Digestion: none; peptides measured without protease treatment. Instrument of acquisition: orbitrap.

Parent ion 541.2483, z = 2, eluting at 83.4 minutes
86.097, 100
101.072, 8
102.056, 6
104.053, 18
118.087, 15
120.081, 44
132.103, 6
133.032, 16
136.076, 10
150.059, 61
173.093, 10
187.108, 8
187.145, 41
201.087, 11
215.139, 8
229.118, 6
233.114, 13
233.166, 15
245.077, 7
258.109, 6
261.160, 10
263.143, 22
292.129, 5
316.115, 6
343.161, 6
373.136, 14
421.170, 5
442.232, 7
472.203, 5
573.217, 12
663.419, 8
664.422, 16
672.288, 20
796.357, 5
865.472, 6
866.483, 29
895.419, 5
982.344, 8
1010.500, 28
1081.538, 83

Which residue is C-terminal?
M, that is, methionine.

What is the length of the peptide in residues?
9 residues.

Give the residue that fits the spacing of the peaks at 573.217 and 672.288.
The observed gap, 99.071, agrees with the residue mass of valine (V), 99.068.

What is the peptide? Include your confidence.
AEDEQVFLM
Conf.: almost certain, 99%
Runners-up: none in contention

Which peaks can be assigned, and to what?
86.097  immonium L/I
101.072  immonium Q
102.056  immonium E
104.053  immonium M
120.081  immonium F
150.059  y1
173.093  a2
201.087  b2
233.166  int FL-CO
245.077  int ED
258.109  int EQ
261.160  int FL
263.143  y2
316.115  b3
373.136  int DEQ
472.203  int DEQV
573.217  b5
672.288  b6

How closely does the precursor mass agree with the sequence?
The theoretical m/z is 541.2472, which gives an error of +2.1 ppm.

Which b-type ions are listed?
b2, b3, b5 and b6.

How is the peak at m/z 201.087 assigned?
At m/z 201.087 the ion is b2, which denotes the first 2 residues (AE), charge 1+.